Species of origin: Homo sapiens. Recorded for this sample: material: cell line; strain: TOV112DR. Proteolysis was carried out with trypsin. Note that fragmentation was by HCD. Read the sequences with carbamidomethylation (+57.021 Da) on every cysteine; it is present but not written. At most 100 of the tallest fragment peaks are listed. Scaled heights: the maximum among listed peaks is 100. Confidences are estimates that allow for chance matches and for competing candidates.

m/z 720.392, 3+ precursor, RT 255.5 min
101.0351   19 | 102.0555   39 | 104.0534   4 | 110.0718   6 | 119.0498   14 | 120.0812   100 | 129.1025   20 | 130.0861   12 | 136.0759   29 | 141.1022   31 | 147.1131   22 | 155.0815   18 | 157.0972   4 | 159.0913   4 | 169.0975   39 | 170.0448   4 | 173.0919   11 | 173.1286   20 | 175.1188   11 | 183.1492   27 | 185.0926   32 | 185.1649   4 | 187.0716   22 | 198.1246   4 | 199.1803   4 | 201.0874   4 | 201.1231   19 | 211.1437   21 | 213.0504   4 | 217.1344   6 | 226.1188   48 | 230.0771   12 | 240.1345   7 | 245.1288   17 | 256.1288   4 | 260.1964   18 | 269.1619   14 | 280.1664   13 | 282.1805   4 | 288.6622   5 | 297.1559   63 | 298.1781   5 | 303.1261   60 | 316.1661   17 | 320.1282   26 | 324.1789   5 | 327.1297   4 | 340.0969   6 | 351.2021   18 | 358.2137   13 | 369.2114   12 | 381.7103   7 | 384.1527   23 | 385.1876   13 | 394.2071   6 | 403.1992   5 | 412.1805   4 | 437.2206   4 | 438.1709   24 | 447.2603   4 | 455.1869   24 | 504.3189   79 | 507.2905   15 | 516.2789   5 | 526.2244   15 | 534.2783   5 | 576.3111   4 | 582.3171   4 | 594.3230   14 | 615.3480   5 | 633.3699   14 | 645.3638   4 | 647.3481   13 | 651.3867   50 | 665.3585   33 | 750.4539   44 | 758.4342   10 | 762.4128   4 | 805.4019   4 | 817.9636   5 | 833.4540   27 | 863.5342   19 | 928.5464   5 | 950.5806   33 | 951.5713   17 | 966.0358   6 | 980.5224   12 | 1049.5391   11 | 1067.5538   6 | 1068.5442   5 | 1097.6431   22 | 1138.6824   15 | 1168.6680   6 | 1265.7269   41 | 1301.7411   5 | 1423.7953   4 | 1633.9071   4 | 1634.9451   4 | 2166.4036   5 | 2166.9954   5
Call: [Carbamyl]-GEPGAAPLSAPAFSLVFPFLK
Reliability: very strong
Calculated mass: 2158.1463 Da
Fragment assignments:
101.04  b1
102.06  immonium E
120.08  immonium F
129.10  y1-H2O
130.09  y1-NH3
147.11  y1
226.12  int(PGA)
230.08  b2
240.13  int(AAP)
256.13  int(SAP)
260.20  y2
280.17  int(PLS-H2O)
282.18  int(APL)
297.16  int(PGAA)
298.18  int(PLS)
316.17  int(PAF)
327.13  b3
358.21  int(PFL)
369.21  int(APLS)
384.15  b4
394.21  int(PGAAP)
403.20  int(PAFS)
447.26  int(FSLV)
455.19  b5
504.32  y4
507.29  int(PGAAPL)
516.28  int(PAFSL)
526.22  b6
615.35  int(PAFSLV)
633.37  y11++
651.39  y5
750.45  y6
863.53  y7
950.58  y8
1097.64  y9
1168.67  y10
1265.73  y11
1423.80  y13
1633.91  y15